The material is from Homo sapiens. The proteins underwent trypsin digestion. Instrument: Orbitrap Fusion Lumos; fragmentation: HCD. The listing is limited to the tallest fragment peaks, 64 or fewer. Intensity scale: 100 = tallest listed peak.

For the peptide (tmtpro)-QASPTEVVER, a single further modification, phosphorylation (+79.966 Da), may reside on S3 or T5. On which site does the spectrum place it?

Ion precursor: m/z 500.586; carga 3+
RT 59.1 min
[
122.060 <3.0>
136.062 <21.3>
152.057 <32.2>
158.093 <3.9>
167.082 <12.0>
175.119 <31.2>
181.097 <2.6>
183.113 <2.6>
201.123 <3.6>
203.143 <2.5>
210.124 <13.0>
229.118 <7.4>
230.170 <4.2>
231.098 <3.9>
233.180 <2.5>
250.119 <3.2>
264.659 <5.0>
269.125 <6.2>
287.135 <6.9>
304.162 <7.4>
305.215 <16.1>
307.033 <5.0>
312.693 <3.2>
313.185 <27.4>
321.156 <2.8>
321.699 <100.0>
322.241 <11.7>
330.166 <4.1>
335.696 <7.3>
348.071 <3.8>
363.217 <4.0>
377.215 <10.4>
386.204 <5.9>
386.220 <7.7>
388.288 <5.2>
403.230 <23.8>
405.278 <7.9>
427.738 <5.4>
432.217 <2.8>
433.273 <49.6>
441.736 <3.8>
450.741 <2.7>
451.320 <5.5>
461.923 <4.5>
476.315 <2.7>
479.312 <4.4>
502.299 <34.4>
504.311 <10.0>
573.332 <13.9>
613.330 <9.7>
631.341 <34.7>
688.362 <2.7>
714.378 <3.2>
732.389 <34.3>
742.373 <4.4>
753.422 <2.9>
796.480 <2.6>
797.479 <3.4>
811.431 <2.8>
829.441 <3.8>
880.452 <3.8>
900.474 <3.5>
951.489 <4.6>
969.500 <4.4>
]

The peptide is (tmtpro)-QAS(ph)PTEVVER, with the modification on S3. For y6+ at 732.389 and y7+ at 829.441, S3 gives a match and placement on T5 gives none.

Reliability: 0.99
Peak assignments: [(433.27, "b1+"), (631.34, "y5+"), (502.30, "y4+"), (732.39, "y6+"), (175.12, "y1+"), (403.23, "y3+"), (305.22, "tag ion"), (573.33, "b3-H3PO4+"), (504.31, "b2+"), (613.33, "y5-H2O+"), (405.28, "a1+"), (304.16, "y2+"), (229.12, "internal EV"), (287.14, "y2-NH3+"), (386.20, "y3-NH3+"), (969.50, "y9-H3PO4+"), (330.17, "internal TEV"), (158.09, "y1-NH3+"), (231.10, "internal TE"), (829.44, "y7+"), (201.12, "internal EV-CO"), (900.47, "b6-H3PO4+"), (714.38, "y6-H2O+"), (811.43, "y7-H2O+"), (476.32, "a2+")]